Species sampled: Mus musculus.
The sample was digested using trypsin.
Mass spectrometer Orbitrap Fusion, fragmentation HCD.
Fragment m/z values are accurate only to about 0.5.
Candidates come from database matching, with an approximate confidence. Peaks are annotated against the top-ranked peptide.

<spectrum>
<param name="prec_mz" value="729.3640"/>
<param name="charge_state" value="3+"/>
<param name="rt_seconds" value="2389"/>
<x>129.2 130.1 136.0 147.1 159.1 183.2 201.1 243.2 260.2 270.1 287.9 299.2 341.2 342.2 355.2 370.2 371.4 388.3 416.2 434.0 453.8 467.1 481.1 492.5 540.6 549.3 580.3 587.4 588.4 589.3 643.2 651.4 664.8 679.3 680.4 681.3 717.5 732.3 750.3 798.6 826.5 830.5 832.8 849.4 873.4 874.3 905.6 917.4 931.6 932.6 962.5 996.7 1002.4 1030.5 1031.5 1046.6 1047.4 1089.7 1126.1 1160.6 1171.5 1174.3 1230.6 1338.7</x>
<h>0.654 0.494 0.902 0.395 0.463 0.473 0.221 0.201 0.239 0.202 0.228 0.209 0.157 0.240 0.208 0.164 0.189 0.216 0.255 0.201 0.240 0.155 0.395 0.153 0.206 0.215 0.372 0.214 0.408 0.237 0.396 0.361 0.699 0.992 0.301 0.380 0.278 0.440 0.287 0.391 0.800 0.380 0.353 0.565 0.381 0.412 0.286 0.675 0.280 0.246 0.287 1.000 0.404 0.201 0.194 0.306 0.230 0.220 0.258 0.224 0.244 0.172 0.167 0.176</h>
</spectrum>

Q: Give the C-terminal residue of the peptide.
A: The residue is lysine (K).

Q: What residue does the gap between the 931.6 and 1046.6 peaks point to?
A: That is a gap of 115.0, so it matches aspartate (D) (residue mass 115.0).

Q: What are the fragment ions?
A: {"y1-H2O": 129.2, "y1": 147.1, "y2-NH3": 243.2, "y2": 260.2, "y3-H2O": 370.2, "y3": 388.3, "b11 2+": 453.8, "b6": 481.1, "y5": 588.4, "y6": 717.5, "b9-H2O": 732.3, "b9": 750.3, "y7": 830.5, "b10": 849.4, "y8": 931.6, "y9": 1046.6, "y9 isotope": 1047.4}

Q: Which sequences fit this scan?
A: HAGAGSPATVGSM[Oxidation]DTLETVQLK (prob. 99%)

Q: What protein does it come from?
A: Testis-specific Y-encoded-like protein 5 (Tspyl5, Q69ZB3), residues 184 to 205.

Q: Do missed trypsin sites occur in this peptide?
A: None present.